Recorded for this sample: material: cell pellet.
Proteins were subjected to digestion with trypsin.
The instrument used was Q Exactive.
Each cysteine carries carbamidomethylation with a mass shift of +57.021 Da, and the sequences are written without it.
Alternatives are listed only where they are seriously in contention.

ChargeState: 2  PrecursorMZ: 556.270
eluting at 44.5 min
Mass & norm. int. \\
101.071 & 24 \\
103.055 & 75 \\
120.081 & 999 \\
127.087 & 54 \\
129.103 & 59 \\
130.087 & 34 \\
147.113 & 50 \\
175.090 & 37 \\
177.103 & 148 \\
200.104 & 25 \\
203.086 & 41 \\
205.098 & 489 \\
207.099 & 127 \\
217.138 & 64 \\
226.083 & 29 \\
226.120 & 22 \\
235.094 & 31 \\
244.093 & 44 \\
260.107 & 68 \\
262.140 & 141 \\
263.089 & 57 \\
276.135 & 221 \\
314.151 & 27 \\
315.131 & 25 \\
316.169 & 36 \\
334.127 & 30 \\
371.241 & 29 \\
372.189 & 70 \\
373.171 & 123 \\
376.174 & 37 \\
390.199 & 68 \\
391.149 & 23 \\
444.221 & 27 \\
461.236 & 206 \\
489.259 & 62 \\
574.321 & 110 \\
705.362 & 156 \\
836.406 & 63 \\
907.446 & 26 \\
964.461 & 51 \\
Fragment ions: y1 +K 147.11; y2 +D 262.14; y3 +Q 390.20; y4 +A 461.24; y5 +L 574.32; y6 +M 705.36; y7 +M 836.41; y8 +A 907.45; y9 +G 964.46; b2 +FG 205.10; b3 +A 276.14; y1-H2O 129.10; y1-NH3 130.09; y3-H2O 372.19; y3-NH3 373.17; a2 177.10; int(AM-CO) 175.09; int(AQ) 200.10; int(AM) 203.09; int(MM-CO) 235.09; int(QD) 244.09; int(GAM) 260.11; int(MM) 263.09; int(AQD) 315.13; int(MLA) 316.17; int(AMM) 334.13; int(MML) 376.17; int(GAMM) 391.15; imm(Q) 101.07; imm(F) 120.08
Rank 1: FGAMMLAQDK 0.99
PTMs: none
Formula: C48H78N12O14S2
Calculated mass: 1110.5202 Da
Cleavages seen: 9 of 9
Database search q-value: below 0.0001
Protein match: Phosphate acetyltransferase (HMPREF9195_00377, A0AA87NUD3)
Location: 109-118
Precursor neutral mass: 1110.525 Da